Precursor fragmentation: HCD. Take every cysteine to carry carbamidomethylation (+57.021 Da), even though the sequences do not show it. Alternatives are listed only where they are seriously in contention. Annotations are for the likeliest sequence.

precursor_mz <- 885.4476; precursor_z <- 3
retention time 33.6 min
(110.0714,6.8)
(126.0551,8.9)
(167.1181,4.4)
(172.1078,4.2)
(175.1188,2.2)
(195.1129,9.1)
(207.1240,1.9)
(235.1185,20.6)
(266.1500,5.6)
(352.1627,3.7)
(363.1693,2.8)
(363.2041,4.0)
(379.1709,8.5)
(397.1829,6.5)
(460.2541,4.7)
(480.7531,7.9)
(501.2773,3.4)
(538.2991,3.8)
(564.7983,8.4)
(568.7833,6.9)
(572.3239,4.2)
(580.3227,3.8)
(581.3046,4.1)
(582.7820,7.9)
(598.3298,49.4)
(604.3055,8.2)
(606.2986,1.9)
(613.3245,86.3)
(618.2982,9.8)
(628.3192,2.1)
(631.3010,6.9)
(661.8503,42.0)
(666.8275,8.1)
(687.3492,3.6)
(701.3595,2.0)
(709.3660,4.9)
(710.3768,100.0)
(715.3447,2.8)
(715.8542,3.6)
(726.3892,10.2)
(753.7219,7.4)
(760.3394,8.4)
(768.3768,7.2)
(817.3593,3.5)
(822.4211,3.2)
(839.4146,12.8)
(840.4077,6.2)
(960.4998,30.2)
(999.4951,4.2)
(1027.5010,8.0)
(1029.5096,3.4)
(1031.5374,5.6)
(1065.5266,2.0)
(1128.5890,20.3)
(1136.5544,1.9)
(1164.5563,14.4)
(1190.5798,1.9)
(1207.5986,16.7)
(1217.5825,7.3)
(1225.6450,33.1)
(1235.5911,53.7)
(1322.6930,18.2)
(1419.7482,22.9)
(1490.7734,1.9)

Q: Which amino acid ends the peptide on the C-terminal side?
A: It is arginine (R).

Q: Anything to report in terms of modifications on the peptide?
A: No, nothing to report.

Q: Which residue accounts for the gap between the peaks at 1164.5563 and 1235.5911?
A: The residue matching the gap of 71.0348 is alanine (A), residue mass 71.0371.

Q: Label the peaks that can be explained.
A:
mz,ion
175.1188,y1
501.2773,y5
598.3298,y6
726.3892,y7
960.4998,y9
480.7531,y9++
1031.5374,y10
1128.5890,y11
564.7983,y11++
1225.6450,y12
613.3245,y12++
1322.6930,y13
661.8503,y13++
1419.7482,y14
710.3768,y14++
1490.7734,y15
397.1829,b6
760.3394,b9
817.3593,b10
1027.5010,b12
1164.5563,b13
582.7820,b13++
1235.5911,b14
618.2982,b14++
666.8275,b15++
715.3447,b16++
580.3227,y6-H2O
581.3046,y6-NH3
709.3660,y7-NH3
379.1709,b6-H2O
1217.5825,b14-H2O
999.4951,a12
1136.5544,a13
1207.5986,a14
167.1181,internal PP-CO
195.1129,internal PP
207.1240,internal PH-CO
235.1185,internal PH
266.1500,internal APP
363.2041,internal APPP
460.2541,internal PPPPA
628.3192,internal PPAPHQ
110.0714,imm(H)

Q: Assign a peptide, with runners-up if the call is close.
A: GGGPGAPHEGPLHAPPPPAPHQPPAASR (near certain)

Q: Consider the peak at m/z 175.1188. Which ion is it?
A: The signal at m/z 175.1188 corresponds to y1, namely the last residue (R), charge 1+.

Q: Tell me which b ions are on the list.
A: b6, b9, b10, b12, b13, b14, b15 and b16.